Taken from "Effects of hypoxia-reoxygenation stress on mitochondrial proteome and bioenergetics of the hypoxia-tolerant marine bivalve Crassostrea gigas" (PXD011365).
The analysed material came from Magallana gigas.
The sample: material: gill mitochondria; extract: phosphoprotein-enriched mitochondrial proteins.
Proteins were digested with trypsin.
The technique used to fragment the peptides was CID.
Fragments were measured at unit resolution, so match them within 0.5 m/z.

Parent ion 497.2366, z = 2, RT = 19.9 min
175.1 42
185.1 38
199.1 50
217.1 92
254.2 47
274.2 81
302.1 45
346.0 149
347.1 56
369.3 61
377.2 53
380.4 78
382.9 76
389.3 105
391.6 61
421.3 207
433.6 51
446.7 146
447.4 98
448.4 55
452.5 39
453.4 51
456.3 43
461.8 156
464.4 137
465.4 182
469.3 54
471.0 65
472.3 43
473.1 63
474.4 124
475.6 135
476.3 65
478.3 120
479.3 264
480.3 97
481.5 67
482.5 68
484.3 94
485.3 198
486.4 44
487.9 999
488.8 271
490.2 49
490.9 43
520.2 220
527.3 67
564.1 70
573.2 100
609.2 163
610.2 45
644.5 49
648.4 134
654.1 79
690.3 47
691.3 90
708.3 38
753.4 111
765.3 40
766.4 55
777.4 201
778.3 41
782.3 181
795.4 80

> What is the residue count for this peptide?
Number of residues: 8.

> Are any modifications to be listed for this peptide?
Yes, the peptide bears oxidation on M6.

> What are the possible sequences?
TDEQVM(ox)VR (prob. 99%)

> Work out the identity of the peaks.
175.1  y1
199.1  b2-H2O
217.1  b2
274.2  y2
346.0  b3
389.3  y6^2
421.3  y3
446.7  y7^2
487.9  precursor-H2O^2
520.2  y4
573.2  b5
648.4  y5
777.4  y6
778.3  y6 M+1

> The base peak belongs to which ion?
m/z 487.9 corresponds to precursor-H2O^2, i.e. the whole peptide after loss of water.

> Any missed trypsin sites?
The peptide contains none.